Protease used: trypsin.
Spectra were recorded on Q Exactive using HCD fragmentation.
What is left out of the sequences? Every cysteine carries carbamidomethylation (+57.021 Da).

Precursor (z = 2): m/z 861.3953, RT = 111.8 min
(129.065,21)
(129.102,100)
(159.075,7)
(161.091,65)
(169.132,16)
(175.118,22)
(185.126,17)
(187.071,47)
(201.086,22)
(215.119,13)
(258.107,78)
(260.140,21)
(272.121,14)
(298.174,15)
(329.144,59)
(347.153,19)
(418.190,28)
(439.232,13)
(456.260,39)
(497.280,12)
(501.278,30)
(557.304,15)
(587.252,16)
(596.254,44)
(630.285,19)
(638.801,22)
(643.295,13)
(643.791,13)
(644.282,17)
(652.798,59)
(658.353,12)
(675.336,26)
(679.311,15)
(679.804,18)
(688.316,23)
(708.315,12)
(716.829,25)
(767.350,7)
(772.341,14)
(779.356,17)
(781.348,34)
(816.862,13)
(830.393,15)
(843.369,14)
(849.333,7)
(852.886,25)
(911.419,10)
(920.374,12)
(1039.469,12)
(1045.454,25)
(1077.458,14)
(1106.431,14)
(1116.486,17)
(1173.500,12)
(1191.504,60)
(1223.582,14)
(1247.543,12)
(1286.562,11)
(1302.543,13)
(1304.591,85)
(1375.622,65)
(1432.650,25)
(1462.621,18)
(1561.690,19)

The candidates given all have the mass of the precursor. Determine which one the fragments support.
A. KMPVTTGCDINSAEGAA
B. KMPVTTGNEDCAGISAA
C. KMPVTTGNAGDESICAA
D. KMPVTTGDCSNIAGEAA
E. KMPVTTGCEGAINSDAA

KMPVTTGDCSNIAGEAA, option D.

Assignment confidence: 99%
Fragment matches: internal AG 129.065, internal TG 159.075, y2 161.091, internal IA 185.126, internal GE 187.071, internal EA 201.086, internal AGE 258.107, b2 260.140, y3-H2O 272.121, internal PVT 298.174, y4-H2O 329.144, y4 347.153, y5 418.190, b4-NH3 439.232, b4 456.260, b5 557.304, b11-H2O++ 587.252, b11++ 596.254, b12-H2O++ 643.791, b12-NH3++ 644.282, b12++ 652.798, b6 658.353, b13-H2O++ 679.311, b13-NH3++ 679.804, b13++ 688.316, b14-NH3++ 708.315, b14++ 716.829, b15-H2O++ 772.341, b15++ 781.348, b16++ 816.862, b8 830.393, parent-NH3++ 852.886, b10 1077.458, b11-H2O 1173.500, b11 1191.504, b12-H2O 1286.562, b12 1304.591, b13 1375.622, b14 1432.650, y15 1462.621, b15 1561.690